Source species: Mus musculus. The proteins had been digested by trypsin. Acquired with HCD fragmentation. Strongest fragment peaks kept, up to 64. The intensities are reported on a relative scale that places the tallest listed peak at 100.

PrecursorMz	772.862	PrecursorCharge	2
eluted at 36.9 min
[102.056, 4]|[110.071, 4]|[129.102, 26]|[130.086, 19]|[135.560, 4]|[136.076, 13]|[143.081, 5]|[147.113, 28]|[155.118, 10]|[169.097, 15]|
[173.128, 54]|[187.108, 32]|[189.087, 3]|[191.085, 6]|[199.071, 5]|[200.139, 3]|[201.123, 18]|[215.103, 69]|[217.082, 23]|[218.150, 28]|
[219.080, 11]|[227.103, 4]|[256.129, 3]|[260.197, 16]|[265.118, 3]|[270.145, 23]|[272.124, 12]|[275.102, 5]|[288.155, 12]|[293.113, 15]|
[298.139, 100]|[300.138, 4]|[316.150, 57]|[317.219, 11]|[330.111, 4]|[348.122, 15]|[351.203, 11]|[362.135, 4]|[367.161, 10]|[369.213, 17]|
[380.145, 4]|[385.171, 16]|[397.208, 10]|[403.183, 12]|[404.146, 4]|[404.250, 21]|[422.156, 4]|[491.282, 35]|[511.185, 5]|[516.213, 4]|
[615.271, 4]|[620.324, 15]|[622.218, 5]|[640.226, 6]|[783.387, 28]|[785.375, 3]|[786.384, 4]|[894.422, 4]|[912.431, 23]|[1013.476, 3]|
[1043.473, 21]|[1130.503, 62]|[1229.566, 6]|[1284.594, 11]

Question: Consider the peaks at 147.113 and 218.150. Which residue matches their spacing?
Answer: It works out to 71.037, which fits alanine (A) (residue mass 71.037).

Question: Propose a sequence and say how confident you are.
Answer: VDTVSMEYESSVAK, probability 0.99

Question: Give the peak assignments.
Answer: b3-H2O 298.139, b2 215.103, y10 1130.503, b3 316.150, y5 491.282, a2 187.108, y2 218.150, y7 783.387, y1 147.113, y1-H2O 129.102, internal-DT 217.082, y8 912.431, y9 1043.473, y4 404.250, y1-NH3 130.086, y2-NH3 201.123, y6 620.324, internal-SME 348.122, internal-EY 293.113, Y immonium 136.076, a3 288.155, internal-DTVS 403.183, internal-SM 219.080, y3 317.219, b4-H2O 397.208, y11 1229.566, internal-SM-CO 191.085, internal-DT-H2O 199.071, internal-EY-H2O 275.102, internal-SMEY 511.185, internal-EYE-H2O 404.146, internal-YES-H2O 362.135, y8-H2O 894.422, E immonium 102.056, internal-SME-H2O 330.111, internal-EYE 422.156, internal-YES 380.145, internal-EY-CO 265.118, internal-DT-CO 189.087, y2-H2O 200.139

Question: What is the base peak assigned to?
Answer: You are looking at b3-H2O at m/z 298.139, which corresponds to the first 3 residues (VDT), charge 1+ after loss of water.

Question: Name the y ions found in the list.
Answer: y1, y2, y3, y4, y5, y6, y7, y8, y9, y10 and y11.

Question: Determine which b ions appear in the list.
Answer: b2 and b3.

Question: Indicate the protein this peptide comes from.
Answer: Beta-1,4 N-acetylgalactosaminyltransferase 2 (B4galnt2, Q09199), residues 228 to 241.